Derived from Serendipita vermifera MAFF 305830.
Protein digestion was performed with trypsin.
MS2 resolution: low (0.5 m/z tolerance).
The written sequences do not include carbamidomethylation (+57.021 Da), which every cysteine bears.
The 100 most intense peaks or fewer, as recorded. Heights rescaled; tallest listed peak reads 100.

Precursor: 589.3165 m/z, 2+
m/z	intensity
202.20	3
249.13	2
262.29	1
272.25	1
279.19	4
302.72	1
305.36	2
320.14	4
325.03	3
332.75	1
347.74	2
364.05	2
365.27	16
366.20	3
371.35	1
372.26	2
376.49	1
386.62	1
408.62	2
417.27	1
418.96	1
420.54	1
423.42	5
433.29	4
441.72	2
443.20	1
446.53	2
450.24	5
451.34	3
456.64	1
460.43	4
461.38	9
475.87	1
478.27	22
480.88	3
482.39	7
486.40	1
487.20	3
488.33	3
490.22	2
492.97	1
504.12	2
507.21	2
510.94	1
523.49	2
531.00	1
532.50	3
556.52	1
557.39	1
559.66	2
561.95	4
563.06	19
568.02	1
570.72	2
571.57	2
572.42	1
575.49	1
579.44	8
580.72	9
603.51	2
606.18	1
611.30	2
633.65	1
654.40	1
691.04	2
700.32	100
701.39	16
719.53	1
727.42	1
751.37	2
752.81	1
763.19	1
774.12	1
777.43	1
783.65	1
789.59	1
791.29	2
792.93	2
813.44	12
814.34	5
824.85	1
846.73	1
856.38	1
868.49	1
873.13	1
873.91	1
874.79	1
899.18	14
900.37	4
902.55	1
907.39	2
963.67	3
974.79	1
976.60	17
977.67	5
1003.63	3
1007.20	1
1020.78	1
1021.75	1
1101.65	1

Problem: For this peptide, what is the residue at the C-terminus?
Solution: Lysine (K)

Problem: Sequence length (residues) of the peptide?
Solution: A total of 11 residues.

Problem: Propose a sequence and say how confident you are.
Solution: SNYIPNAITGK
Match probability: 99%

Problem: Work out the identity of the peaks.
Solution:
  305.36 y3
  700.32 y7
  813.44 y8
  976.60 y9
  202.20 b2
  365.27 b3
  478.27 b4
  460.43 b4-H2O
  461.38 b4-NH3
  450.24 a4
  1003.63 a10
  366.20 b3 M+1
  701.39 y7 M+1
  814.34 y8 M+1
  977.67 y9 M+1

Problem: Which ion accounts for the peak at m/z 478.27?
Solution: m/z 478.27, ion b4, the first 4 residues (SNYI), charge 1+.